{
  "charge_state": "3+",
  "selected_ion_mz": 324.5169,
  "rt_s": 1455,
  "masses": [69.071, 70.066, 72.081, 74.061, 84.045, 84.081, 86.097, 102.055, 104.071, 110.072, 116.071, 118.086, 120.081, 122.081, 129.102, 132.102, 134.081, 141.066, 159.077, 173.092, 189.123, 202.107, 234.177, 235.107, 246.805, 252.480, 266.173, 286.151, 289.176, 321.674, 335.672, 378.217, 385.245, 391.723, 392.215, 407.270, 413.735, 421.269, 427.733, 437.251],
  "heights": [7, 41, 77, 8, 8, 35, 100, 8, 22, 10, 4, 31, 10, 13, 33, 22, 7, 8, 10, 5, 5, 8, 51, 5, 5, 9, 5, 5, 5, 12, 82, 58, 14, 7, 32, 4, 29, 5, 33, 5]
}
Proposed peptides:
1) RERNNIAV (confidence 0.98)
Modified residues: none; Calculated monoisotopic mass: 970.5308 Da; Precursor mass error: -2.0 ppm; Explained intensity: 45%; Bond coverage: 4 of 7
Fragment matches: y1 +V (118.086) | y2 +A (189.123) | b2 +RE (286.151) | b5++ +RNN (335.672) | b6++ +I (392.215) | b7++ +A (427.733) | Imm-V (72.081) | Imm-E-H2O (84.045) | Imm-L/I (86.097) | Imm-E (102.055)

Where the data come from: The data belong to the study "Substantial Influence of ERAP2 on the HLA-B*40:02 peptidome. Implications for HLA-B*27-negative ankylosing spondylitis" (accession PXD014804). The sample derives from Homo sapiens. Sample conditions: strain: HMy2.C1R transfected with HLA-B*40:02; material: B lymphoblastoid cells; extract: HLA class I-bound peptides (W6/32 immunoaffinity, acid elution). The analysis was done without digesting the sample with a protease. Data were collected with HCD fragmentation on Q Exactive.